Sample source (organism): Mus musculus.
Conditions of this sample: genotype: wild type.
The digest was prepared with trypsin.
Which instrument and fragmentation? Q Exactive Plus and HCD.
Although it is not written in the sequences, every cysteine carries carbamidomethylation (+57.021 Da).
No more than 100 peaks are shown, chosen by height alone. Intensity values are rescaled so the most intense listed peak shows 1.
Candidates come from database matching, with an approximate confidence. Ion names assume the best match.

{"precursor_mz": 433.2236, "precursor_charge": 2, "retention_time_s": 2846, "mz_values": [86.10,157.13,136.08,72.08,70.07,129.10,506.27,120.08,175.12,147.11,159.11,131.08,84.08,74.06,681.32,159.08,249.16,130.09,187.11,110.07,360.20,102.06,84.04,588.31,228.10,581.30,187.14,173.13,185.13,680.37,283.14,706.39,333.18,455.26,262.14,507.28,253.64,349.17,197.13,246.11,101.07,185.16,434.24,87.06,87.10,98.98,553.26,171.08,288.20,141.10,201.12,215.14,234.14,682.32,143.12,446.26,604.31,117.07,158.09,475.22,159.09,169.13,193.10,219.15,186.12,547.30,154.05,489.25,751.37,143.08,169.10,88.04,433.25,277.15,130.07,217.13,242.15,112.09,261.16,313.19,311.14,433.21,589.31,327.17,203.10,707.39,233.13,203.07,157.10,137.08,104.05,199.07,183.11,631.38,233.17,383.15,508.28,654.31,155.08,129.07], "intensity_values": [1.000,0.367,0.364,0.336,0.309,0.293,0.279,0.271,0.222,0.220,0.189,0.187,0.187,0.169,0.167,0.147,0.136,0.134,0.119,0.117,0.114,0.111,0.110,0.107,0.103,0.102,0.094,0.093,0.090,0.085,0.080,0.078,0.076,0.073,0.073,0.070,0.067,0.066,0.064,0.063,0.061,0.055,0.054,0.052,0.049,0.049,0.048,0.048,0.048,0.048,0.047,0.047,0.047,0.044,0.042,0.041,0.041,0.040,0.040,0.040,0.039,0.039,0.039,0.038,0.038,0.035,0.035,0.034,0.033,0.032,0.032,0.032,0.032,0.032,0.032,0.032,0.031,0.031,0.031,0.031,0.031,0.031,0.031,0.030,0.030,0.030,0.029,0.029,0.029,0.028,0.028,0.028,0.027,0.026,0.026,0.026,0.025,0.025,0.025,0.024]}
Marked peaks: 147.11 = y1, 261.16 = y2, 553.26 = y4, 242.15 = b2, 313.19 = b3, 129.10 = y1-H2O, 130.09 = y1-NH3, 101.07 = a1, 84.04 = imm. E-H2O, 84.08 = imm. K-NH3, 86.10 = imm. L/I, 87.06 = imm. N, 102.06 = imm. E, 136.08 = imm. Y, 87.10 = imm. L/I 13C, 137.08 = imm. Y 13C
Best hit: QIAEYNK
How sure: 0.85
Lower-ranked matches: none of these 0.15
Modified residues: none; Elemental formula: C38H60N10O13; Share of listed intensity explained: 30%; Bond coverage: 4 of 6; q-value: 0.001; Taxon: Mus musculus; Measured neutral mass: 864.433 Da; Order not shown by the fragments: Q1-I2, E4-Y5